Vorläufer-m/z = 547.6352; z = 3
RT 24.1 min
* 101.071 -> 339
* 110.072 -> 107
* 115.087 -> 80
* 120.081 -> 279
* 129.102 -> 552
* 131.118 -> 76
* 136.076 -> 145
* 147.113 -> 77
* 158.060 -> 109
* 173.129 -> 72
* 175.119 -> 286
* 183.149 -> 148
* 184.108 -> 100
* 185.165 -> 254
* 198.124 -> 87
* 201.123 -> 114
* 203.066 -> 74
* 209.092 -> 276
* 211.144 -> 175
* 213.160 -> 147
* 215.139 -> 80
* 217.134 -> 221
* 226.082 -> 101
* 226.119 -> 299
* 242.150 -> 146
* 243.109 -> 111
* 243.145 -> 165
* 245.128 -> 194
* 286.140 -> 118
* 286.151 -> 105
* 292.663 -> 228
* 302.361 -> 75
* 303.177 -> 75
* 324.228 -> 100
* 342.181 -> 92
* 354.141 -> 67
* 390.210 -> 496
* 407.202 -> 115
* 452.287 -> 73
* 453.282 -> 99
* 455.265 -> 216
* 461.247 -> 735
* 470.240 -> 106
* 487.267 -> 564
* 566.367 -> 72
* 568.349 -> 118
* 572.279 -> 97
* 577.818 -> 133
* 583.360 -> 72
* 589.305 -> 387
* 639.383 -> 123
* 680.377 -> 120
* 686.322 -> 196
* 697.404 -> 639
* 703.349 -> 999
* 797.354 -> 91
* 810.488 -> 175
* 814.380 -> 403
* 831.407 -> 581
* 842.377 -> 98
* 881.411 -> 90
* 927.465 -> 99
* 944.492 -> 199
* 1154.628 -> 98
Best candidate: NKPFPLLQNQASQR (almost certain)
Modified residues: none
Elemental formula: C72H117N23O21
Precursor mass error: +2.6 ppm
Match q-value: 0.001
Protein: Membrane protein insertase YidC (yidC, Q5ZR81)
Residues: 109-122
Organism: Legionella pneumophila
Observed mass: 1639.884 Da
Order taken from the database: N1-K2, P3-F4
Peak labels: y1 (175.119) | y2 (303.177) | y3 (390.210) | y4 (461.247) | y5 (589.305) | y6 (703.349) | y7 (831.407) | y8 (944.492) | y10 (1154.628) | y10²⁺ (577.818) | b2 (243.145) | b4 (487.267) | b5²⁺ (292.663) | b6 (697.404) | b7 (810.488) | y2-NH3 (286.151) | y5-NH3 (572.279) | y6-NH3 (686.322) | y7-NH3 (814.380) | y7-H2O²⁺ (407.202) | y8-NH3 (927.465) | b2-NH3 (226.119) | b4-NH3 (470.240) | b6-NH3 (680.377) | int PL-CO (183.149) | int PL (211.144) | int PF-CO (217.134) | int LQ (242.150) | int QN (243.109) | int PF (245.128) | int PLL (324.228) | int PFP (342.181) | int PLLQ (452.287) | int PFPL (455.265) | int PFPLL (568.349) | Q immonium (101.071) | F immonium (120.081)

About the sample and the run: Sample source (organism): Legionella pneumophila. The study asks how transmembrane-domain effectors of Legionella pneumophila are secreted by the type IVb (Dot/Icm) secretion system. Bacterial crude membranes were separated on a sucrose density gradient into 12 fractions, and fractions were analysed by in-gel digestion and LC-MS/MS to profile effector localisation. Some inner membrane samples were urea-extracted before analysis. Digestion enzyme: trypsin. The instrument in this experiment was Q Exactive; ions were fragmented by HCD.